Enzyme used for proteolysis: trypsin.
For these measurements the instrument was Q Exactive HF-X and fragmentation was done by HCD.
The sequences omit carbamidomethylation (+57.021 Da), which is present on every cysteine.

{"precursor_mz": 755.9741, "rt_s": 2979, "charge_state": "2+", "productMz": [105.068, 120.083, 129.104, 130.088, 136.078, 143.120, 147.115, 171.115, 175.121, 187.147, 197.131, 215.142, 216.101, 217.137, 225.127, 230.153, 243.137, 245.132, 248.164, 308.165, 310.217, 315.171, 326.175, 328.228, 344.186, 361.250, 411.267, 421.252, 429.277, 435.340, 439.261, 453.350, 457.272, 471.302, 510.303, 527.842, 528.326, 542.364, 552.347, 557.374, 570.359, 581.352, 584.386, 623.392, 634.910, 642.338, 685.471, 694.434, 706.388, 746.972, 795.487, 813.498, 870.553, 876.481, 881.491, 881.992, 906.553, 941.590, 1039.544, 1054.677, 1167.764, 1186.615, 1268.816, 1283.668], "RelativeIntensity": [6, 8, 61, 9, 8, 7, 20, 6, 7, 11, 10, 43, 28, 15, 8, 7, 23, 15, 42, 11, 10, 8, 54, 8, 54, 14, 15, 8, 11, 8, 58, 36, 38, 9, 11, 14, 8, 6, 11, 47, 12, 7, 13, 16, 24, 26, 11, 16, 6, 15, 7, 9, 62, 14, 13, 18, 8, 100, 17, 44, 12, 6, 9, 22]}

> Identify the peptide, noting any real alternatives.
ELTLIAGQKPVITK
P(correct): 99%

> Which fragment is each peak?
- 129.104: y_1-H2O
- 130.088: y_1-NH3
- 147.115: y_1
- 197.131: internal PV
- 215.142: a_2
- 225.127: b_2-H2O
- 230.153: y_2-H2O
- 243.137: b_2
- 248.164: y_2
- 310.217: internal PVI
- 326.175: b_3-H2O
- 328.228: internal LTL
- 344.186: b_3
- 361.250: y_3
- 411.267: internal PVIT
- 429.277: a_4
- 439.261: b_4-H2O
- 457.272: b_4
- 471.302: y_9 2+
- 527.842: y_10 2+
- 542.364: a_5
- 552.347: b_5-H2O
- 557.374: y_5
- 570.359: b_5
- 584.386: y_11 2+
- 623.392: b_12-H2O 2+
- 634.910: y_12 2+
- 685.471: y_6
- 746.972: parent-H2O 2+
- 870.553: y_8
- 941.590: y_9
- 1054.677: y_10
- 1167.764: y_11
- 1268.816: y_12

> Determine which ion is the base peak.
Ion: y_9. m/z: 941.590. Corresponds to the last 9 residues (AGQKPVITK), charge 1+.